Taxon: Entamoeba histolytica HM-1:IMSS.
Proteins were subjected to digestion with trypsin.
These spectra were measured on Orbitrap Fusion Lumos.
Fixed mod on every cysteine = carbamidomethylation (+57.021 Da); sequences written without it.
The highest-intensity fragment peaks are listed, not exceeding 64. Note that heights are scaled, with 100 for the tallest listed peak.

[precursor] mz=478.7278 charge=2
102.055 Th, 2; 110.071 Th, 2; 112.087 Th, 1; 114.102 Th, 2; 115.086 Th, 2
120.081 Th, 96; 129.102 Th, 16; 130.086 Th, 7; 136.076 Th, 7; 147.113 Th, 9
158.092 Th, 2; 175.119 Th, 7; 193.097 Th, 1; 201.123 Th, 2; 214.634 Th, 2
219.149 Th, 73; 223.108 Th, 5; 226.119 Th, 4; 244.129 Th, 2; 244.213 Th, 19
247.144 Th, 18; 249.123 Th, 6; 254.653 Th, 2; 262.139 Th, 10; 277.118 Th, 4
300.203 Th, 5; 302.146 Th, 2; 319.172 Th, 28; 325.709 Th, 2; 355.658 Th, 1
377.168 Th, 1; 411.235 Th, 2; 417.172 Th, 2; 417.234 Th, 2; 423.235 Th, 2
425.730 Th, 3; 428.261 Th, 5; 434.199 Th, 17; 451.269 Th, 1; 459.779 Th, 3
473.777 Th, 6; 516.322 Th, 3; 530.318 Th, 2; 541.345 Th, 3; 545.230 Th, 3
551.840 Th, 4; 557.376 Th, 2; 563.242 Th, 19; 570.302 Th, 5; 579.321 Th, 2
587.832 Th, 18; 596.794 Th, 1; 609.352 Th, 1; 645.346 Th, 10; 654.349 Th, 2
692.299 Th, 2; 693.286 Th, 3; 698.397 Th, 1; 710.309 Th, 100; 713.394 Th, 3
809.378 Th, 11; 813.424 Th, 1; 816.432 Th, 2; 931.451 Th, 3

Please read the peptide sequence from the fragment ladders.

The precursor at m/z 478.7278, charge 2+, has a neutral mass of 955.441 Da.

y-ion series, C-terminus onward, starting at 19.018 (water plus a proton):
y1 175.119: +156.101 = R
y3 319.172: +144.053 = a gap, perhaps G + S
y4 434.199: +115.027 = D
y5 563.242: +129.043 = E
y6 710.309: +147.067 = F
y7 809.378: +99.069 = V
From the last y ion to the intact peptide (MH+): 147.07 = F

What the steps support is FVFED[gap 144.053]R; they leave the rest open.

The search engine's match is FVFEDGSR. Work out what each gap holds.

144.053 = GS (calculated 144.053)
Calculated mass 955.440 Da; observed 955.441 Da.

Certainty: secure
Assignments: imm. E (102.055), imm. R-NH3 (112.087), imm. F (120.081), y1-NH3 (158.092), y1 (175.119), a2 (219.149), b2 (247.144), int(FE-CO) (249.123), int(FE) (277.118), y3-NH3 (302.146), y3 (319.172), y6++ (355.658), y4-NH3 (417.172), y4 (434.199), y5-H2O (545.230), y5 (563.242), y6-H2O (692.299), y6-NH3 (693.286), y6 (710.309), y7 (809.378)